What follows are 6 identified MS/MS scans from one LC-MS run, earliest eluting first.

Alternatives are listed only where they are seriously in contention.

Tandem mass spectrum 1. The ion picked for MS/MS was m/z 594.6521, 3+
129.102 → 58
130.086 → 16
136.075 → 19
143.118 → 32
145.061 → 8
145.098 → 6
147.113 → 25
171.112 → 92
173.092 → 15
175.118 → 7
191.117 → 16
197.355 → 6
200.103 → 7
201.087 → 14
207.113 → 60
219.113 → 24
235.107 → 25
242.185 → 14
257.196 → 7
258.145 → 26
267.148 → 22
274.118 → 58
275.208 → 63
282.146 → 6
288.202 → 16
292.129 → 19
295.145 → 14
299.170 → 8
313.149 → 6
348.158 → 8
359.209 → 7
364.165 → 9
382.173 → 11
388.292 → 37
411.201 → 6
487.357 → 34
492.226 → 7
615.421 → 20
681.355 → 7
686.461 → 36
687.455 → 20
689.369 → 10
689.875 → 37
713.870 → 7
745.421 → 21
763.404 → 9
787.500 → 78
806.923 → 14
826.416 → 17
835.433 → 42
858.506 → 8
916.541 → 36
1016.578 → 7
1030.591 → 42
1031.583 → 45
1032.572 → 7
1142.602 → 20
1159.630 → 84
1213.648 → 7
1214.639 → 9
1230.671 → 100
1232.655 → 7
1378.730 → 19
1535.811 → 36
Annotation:
  147.113 y1 +K
  275.208 y2 +K
  388.292 y3 +I
  487.357 y4 +V
  615.421 y5 +Q
  686.461 y6 +A
  787.500 y7 +T
  916.541 y8 +E
  1030.591 y9 +N
  1159.630 y10 +E
  1230.671 y11 +A
  689.369 y12(2+) +F
  171.112 b2 +IG
  258.145 b3 +S
  129.102 y1-H2O
  130.086 y1-NH3
  257.196 y2-H2O
  1142.602 y10-NH3
  1213.648 y11-NH3
  826.416 y15-NH3(2+)
  143.118 a2
  145.061 internal-GS
  145.098 internal-TA-CO
  173.092 internal-TA
  191.117 internal-FA-CO
  200.103 internal-AQ
  201.087 internal-AE
  207.113 internal-SF-CO
  219.113 internal-FA
  235.107 internal-SF
  242.185 internal-IK
  267.148 internal-FF-CO
  274.118 internal-GSF-H2O
  292.129 internal-GSF
  295.145 internal-FF
  299.170 internal-AQV
  348.158 internal-FAE
  364.165 internal-SFF-H2O
  382.173 internal-SFF
Sequence: IGSFFAENETAQVIKK
Confidence: secure, 99%
Not ruled out: none in contention
Modifications: none
Theoretical neutral mass: 1780.9359 Da
Cleavages seen: 14 of 15
Measured neutral mass: 1780.934 Da
Order not fixed by the main ion series: I1-G2

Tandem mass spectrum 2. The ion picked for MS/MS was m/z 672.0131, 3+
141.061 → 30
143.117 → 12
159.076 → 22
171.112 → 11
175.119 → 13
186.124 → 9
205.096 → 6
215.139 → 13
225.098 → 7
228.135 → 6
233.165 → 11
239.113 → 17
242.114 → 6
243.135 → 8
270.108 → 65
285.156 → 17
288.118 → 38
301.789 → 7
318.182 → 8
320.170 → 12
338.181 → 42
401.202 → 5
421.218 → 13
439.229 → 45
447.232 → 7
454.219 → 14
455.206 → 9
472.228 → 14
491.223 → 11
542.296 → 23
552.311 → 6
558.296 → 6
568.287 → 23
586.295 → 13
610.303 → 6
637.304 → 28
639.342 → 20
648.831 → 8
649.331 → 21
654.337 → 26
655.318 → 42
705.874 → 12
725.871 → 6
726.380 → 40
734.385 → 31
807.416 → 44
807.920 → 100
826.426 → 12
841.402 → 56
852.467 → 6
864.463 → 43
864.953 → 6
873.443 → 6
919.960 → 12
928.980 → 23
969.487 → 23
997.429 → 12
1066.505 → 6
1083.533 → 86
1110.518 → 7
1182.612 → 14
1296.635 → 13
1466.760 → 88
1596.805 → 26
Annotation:
  175.119 y1 +R
  338.181 y2 +Y
  439.229 y3 +T
  552.311 y4 +I
  639.342 y5 +S
  726.380 y6 +S
  841.402 y7 +D
  969.487 y8 +K
  1083.533 y9 +N
  1182.612 y10 +V
  1296.635 y11 +N
  648.831 y11(2+)
  1466.760 y13 +GL
  807.416 y14(2+) +F
  159.076 b2 +GT
  288.118 b3 +E
  401.202 b4 +L
  320.170 y2-H2O
  421.218 y3-H2O
  1066.505 y9-NH3
  1596.805 y14-NH3
  919.960 y16-NH3(2+)
  270.108 b3-H2O
  143.117 internal-GL-CO
  171.112 internal-GL
  205.096 internal-FG
  215.139 internal-IT
  228.135 internal-LN
  243.135 internal-EL
  285.156 internal-GLN
  318.182 internal-LFG
Sequence: GTELFGLNVNKDSSITYR
Confidence: secure, 99%
Not ruled out: none in contention
Modifications: none
Theoretical neutral mass: 2013.0167 Da
Cleavages seen: 15 of 17
Measured neutral mass: 2013.017 Da
Order not fixed by the main ion series: G1-T2, G6-L7

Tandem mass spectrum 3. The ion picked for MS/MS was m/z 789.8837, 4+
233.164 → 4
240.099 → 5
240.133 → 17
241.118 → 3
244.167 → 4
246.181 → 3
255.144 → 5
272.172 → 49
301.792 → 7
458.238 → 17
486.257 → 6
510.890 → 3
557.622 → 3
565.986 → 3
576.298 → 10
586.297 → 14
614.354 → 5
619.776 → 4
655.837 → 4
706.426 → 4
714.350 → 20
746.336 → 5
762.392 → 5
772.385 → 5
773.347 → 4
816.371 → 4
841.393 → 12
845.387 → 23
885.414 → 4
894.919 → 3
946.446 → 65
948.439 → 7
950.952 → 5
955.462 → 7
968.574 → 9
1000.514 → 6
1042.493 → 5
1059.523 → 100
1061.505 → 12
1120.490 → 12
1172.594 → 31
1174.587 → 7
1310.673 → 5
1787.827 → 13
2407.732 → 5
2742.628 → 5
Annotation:
  272.172 y2 +PR
  458.238 y4 +GE
  586.297 y5 +Q
  714.350 y6 +Q
  845.387 y7 +M
  946.446 y8 +T
  1059.523 y9 +L
  1172.594 y10 +I
  486.257 b4
  614.354 b5 +K
  1000.514 b8 +AWE
  255.144 y2-NH3
  1042.493 y9-NH3
  885.414 y15-NH3(2+)
  240.133 b2-H2O
  241.118 b2-NH3
Sequence: KEEVKAWEQELTSC(cam)EHILTMQQGEPR
Confidence: probable, 90%
Not ruled out: none in contention
Modifications: carbamidomethylation on C14
Theoretical neutral mass: 3155.5016 Da
Cleavages seen: 11 of 25
Measured neutral mass: 3155.506 Da
Order not fixed by the main ion series: K1-V4, A6-E8, Q9-H16, G23-E24, P25-R26

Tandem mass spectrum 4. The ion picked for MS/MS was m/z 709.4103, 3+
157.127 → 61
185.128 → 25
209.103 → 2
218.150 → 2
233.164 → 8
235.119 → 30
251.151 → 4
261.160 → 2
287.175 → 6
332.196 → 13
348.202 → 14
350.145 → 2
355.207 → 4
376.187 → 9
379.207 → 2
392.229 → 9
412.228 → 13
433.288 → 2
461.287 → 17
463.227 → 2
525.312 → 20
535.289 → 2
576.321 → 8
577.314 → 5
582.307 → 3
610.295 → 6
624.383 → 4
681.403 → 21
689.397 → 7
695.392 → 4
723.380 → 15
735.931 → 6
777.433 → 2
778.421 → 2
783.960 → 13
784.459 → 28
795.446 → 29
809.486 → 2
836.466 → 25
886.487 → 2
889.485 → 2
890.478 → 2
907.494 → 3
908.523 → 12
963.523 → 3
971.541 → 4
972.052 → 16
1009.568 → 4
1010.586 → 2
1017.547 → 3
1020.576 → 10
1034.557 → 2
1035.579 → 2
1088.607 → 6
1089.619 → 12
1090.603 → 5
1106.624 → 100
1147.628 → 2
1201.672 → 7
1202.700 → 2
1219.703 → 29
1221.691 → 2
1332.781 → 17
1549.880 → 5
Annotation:
  218.150 y2 +AK
  355.207 y3 +H
  412.228 y4 +G
  525.312 y5 +L
  624.383 y6 +V
  681.403 y7 +G
  795.446 y8 +N
  908.523 y9 +L
  1009.568 y10 +T
  1106.624 y11 +P
  1219.703 y12 +L
  1332.781 y13 +L
  783.960 y15(2+) +PH
  971.541 y18(2+) +FLD
  185.128 b2 +AI
  332.196 b3 +F
  907.494 b8
  1020.576 b9 +L
  778.421 y8-NH3
  1088.607 y11-H2O
  1089.619 y11-NH3
  1202.700 y12-NH3
  1549.880 y15-NH3
  889.485 b8-H2O
  209.103 internal-HA
  233.164 internal-IF-CO
  235.119 internal-PH
  251.151 internal-HL
  261.160 internal-IF
  348.202 internal-PHL
  350.145 internal-DPH
  376.187 internal-FLD
  379.207 internal-LGHA
  461.287 internal-PHLL
  463.227 internal-LDPH
Sequence: AIFLDPHLLPTLNGVLGHAK
Confidence: secure, 99%
Not ruled out: none in contention
Modifications: none
Theoretical neutral mass: 2125.2048 Da
Cleavages seen: 15 of 19
Measured neutral mass: 2125.209 Da
Order not fixed by the main ion series: A1-I2, L4-D5, P6-H7, A19-K20

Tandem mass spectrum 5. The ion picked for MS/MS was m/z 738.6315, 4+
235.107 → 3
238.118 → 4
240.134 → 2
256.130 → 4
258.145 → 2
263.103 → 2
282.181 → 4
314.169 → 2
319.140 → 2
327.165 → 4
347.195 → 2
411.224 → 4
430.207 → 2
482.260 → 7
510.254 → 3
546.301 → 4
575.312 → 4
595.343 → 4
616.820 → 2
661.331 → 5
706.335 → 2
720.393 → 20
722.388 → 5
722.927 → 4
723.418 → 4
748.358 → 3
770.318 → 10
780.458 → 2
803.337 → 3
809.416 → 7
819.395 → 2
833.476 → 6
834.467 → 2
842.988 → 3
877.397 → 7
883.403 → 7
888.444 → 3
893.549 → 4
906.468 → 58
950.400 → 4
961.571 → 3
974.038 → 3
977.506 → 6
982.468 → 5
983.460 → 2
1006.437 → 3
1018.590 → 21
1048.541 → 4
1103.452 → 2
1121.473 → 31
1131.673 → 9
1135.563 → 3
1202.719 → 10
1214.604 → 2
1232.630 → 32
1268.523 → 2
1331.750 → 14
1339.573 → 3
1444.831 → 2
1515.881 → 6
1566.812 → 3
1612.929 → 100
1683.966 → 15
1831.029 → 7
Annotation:
  347.195 y3 +AEK
  510.254 y4 +Y
  720.393 y6 +PL
  833.476 y7 +L
  961.571 y8 +K
  1018.590 y9 +G
  1131.673 y10 +L
  1202.719 y11 +A
  1331.750 y12 +E
  1444.831 y13 +I
  722.927 y13(2+)
  1515.881 y14 +A
  1612.929 y15 +P
  1683.966 y16 +A
  1831.029 y17 +F
  319.140 b3 +GNF
  546.301 b5 +KV
  661.331 b6 +D
  748.358 b7 +S
  877.397 b8 +E
  1006.437 b9 +E
  1121.473 b10 +D
  1268.523 b11 +F
  1339.573 b12 +A
  258.145 y2-H2O
  430.207 b4-NH3
  1103.452 b10-H2O
  235.107 internal-YA
  240.134 internal-APA
  263.103 internal-DF
  282.181 internal-PAI
  314.169 internal-AIE
  411.224 internal-PAIE
  482.260 internal-PAIEA
  595.343 internal-PAIEAL
Sequence: GNFKVDSEEDFAPAIEALGKLPLYAEK
Confidence: secure, 99%
Not ruled out: none in contention
Modifications: none
Theoretical neutral mass: 2950.4964 Da
Cleavages seen: 20 of 26
Measured neutral mass: 2950.497 Da
Order not fixed by the main ion series: G1-F3, K4-V5, P22-L23, A25-K27

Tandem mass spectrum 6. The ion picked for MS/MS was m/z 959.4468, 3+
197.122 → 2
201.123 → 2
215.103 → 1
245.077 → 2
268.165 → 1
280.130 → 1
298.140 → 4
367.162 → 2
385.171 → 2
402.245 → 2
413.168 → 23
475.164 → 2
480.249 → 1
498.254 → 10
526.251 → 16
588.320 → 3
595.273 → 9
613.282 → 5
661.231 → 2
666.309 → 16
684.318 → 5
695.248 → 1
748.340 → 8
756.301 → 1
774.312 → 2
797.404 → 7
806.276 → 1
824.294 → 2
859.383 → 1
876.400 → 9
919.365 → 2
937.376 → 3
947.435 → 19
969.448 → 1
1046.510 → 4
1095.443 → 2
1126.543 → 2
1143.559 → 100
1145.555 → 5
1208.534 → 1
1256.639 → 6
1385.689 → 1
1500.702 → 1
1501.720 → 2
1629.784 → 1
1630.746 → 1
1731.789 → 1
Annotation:
  402.245 y3 +QVR
  748.340 y6 +C(cam)GE
  876.400 y7 +Q
  947.435 y8 +A
  1046.510 y9 +V
  1143.559 y10 +P
  1256.639 y11 +I
  1385.689 y12 +E
  1500.702 y13 +D
  298.140 b3 +(pyro)-QSV
  413.168 b4 +D
  526.251 b5 +I
  613.282 b6 +S
  684.318 b7 +A
  797.404 b8 +L
  859.383 y7-NH3
  1126.543 y10-NH3
  280.130 b3-H2O
  595.273 b6-H2O
  666.309 b7-H2O
  385.171 a4
  498.254 a5
  201.123 internal-IS
  215.103 internal-VD
  245.077 internal-ED
  268.165 internal-PVA
  475.164 internal-ETED
Sequence: (pyro)-QSVDISALYGETEDEIPVAQC(cam)GEQVR
Confidence: secure, 99%
Not ruled out: none in contention
Modifications: cyclisation to pyroglutamate on the N-terminus and carbamidomethylation on C21
Theoretical neutral mass: 2875.3182 Da
Cleavages seen: 15 of 25
Measured neutral mass: 2875.319 Da
Order not fixed by the main ion series: Q1-V3, Y9-E13, C21-E23, Q24-R26

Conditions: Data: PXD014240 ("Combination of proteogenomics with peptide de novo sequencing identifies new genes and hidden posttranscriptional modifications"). The specimen is from Sordaria macrospora. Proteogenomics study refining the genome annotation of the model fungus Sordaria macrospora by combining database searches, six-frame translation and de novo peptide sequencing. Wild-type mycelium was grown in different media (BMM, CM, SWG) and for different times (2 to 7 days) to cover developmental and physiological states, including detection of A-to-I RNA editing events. Recorded for this sample: strain: R19027 (wild type); genotype: wild type; genome: PRJNA391581; material: mycelium; time: 7 days; medium: BMM liquid medium; method: trypsin digestion, pH 8. Digest: trypsin.